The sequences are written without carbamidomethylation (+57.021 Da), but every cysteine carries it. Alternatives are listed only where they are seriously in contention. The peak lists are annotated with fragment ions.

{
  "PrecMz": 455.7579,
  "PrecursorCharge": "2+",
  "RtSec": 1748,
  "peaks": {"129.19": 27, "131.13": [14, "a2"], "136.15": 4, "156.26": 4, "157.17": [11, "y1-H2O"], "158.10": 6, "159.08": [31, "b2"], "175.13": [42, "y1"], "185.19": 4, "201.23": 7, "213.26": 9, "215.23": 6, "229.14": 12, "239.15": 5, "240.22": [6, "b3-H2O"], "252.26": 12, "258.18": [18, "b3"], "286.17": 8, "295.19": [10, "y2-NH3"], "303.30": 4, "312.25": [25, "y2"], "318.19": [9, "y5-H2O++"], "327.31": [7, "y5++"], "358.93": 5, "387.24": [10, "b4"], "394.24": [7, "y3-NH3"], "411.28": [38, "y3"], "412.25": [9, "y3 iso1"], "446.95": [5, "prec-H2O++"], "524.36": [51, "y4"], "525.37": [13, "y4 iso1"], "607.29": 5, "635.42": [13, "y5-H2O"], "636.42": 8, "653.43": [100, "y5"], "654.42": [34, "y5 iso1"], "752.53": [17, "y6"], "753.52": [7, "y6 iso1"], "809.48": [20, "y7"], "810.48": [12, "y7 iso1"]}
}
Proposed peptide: TGVEIVHR
Assignment confidence: high, 99%
Alternative assignments: none
Modified residues: none
Formula: C39H67N13O12
Error: -2.2 ppm
Cleavages seen: 7 of 7
Neutral mass: 909.501 Da
Residues the ladder does not order: none

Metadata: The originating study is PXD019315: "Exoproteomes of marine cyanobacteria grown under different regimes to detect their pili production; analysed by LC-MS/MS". Sample from Synechococcus sp. The digesting enzyme was trypsin. Spectra from Orbitrap Fusion, fragmentation method HCD. The fragment scans are low resolution (about ±0.5 m/z).